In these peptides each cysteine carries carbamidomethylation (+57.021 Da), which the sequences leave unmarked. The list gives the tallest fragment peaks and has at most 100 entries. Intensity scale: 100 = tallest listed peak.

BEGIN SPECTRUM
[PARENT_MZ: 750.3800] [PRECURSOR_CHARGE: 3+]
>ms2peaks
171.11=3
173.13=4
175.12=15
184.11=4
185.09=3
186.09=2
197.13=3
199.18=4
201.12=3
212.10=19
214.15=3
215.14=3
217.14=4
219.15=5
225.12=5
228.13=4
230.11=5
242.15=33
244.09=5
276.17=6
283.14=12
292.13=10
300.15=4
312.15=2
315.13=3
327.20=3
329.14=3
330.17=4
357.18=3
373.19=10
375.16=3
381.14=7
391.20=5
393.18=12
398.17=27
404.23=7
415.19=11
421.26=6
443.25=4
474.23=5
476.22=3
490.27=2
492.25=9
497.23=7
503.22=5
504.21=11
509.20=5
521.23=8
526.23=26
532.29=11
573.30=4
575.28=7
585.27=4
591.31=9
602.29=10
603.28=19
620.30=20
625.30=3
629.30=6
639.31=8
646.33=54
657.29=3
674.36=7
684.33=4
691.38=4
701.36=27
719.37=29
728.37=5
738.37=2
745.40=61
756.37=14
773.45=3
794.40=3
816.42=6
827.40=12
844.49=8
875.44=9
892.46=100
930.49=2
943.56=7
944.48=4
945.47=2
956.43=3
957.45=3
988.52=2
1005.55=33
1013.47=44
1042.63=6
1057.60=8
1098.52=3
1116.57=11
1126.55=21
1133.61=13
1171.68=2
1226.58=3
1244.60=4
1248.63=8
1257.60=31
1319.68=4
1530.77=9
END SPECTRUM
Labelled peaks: {"y1 +R": 175.12, "y2 +T": 276.17, "y3 +Q": 404.23, "y4 +Q": 532.29, "y5 +N": 646.33, "y6 +V": 745.40, "y7 +F": 892.46, "y8 +L": 1005.55, "y9 +Q": 1133.61, "y10 +D": 1248.63, "y11 +A": 1319.68, "y13 +PN": 1530.77, "b2 +QT": 230.11, "b3 +Y": 393.18, "b4 +Q": 521.23, "b5 +V": 620.30, "b6 +V": 719.37, "b7 +P": 816.42, "b11": 1244.60, "y5-NH3": 629.30, "y6-NH3": 728.37, "y7-NH3": 875.44, "y8-NH3": 988.52, "y9-NH3": 1116.57, "b2-H2O": 212.10, "b3-H2O": 375.16, "b4-H2O": 503.22, "b4-NH3": 504.21, "b5-H2O": 602.29, "b5-NH3": 603.28, "b6-H2O": 701.36, "b10-H2O": 1098.52, "b11-H2O": 1226.58, "a6": 691.38, "int NA": 186.09, "int VP": 197.13, "int QL-CO": 214.15, "int QV": 228.13, "int QL": 242.15, "int DQ": 244.09, "int PNA": 283.14, "int YQ": 292.13, "int ADQ": 315.13, "int QVV": 327.20, "int DQL": 357.18, "int YQV": 391.20, "int PNAD": 398.17, "int YQVV": 490.27, "int TYQV": 492.25, "int PNADQ": 526.23, "int PNADQL": 639.31}
Top hit: QTYQVVPNADQLFVNQQTR
Est. probability: 99%
Bonds covered: 17 of 18
Protein: Lipoprotein (SRIMR7_16040, A0ABY3Z2C1)
Position in protein: 121-139
Observed mass: 2248.118 Da
Order not shown by the fragments: Q1-T2

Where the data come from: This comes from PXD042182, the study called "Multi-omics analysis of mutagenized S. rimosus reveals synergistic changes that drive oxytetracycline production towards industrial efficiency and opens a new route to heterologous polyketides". Derived from Streptomyces rimosus subsp. rimosus. Sample conditions: material: cells. The protein sample was treated with trypsin for digestion. Acquired on Q Exactive HF. Peaks come from MaxQuant's processed lists, in which most multiply charged fragments are given as 1+.